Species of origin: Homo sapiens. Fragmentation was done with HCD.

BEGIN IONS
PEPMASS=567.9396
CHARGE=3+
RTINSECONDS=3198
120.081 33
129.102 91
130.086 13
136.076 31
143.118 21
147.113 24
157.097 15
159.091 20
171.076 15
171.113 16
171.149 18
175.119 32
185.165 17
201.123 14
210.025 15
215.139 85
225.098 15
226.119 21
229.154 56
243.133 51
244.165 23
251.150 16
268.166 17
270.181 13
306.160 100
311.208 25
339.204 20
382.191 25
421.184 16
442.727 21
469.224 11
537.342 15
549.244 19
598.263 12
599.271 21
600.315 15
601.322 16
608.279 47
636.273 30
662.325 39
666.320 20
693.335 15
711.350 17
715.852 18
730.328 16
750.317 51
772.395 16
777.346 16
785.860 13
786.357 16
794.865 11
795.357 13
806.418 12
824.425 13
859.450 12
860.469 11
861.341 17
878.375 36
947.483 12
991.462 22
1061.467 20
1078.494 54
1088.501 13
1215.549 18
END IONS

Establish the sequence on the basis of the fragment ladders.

Converting the precursor at m/z 567.9396 (3+) to neutral mass gives 1700.797 Da.

From the C-terminus, the y series, with water plus one proton (19.018) as its origin:
y1 175.119: +156.101 = R
y2 306.160: +131.041 = M
y3 421.184: +115.024 = D
y4 549.244: +128.060 = Q
y5 636.273: +87.029 = S
y6 750.317: +114.044 = N
y7 878.375: +128.058 = Q
y8 991.462: +113.087 = L/I
y9 1078.494: +87.032 = S
y10 1215.549: +137.055 = H
Gap between the last y ion and the whole peptide (MH+): 486.26 = an unread stretch

b series read N-terminus first; origin at a proton (1.007):
b2 243.133: +242.126 = tentatively E + L/I, or K + N, order unknown
b ion 711.350: +468.217 = an unread stretch
b ion 824.425: +113.075 = L/I

Joining the ladders at b 243.133 and y 1215.549: 244.13 = tentatively F + P, or L/I + M, order unknown

These steps get as far as (242.126 Da)(244.13 Da)HSLQNSQDMR, leaving the gaps open. L = Leu or Ile.

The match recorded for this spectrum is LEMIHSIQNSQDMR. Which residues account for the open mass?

Gap 242.126 -> LE (242.127)
Gap 244.13 -> MI (244.125)
Calculated mass 1700.797 Da; observed 1700.797 Da.

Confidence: 0.99
Assigned peaks: 175.119 is y1 +R, 306.160 is y2 +M, 421.184 is y3 +D, 549.244 is y4 +Q, 636.273 is y5 +S, 750.317 is y6 +N, 878.375 is y7 +Q, 991.462 is y8 +I, 1078.494 is y9 +S, 1215.549 is y10 +H, 608.279 is y10++, 794.865 is y13++ +EMI, 243.133 is b2 +LE, 711.350 is b6, 824.425 is b7 +I, 861.341 is y7-NH3, 1061.467 is y9-NH3, 599.271 is y10-H2O++, 785.860 is y13-H2O++, 786.357 is y13-NH3++, 693.335 is b6-H2O, 806.418 is b7-H2O, 215.139 is a2, 201.123 is SI internal, 225.098 is HS internal, 251.150 is IH internal, 382.191 is MIH internal, 469.224 is MIHS internal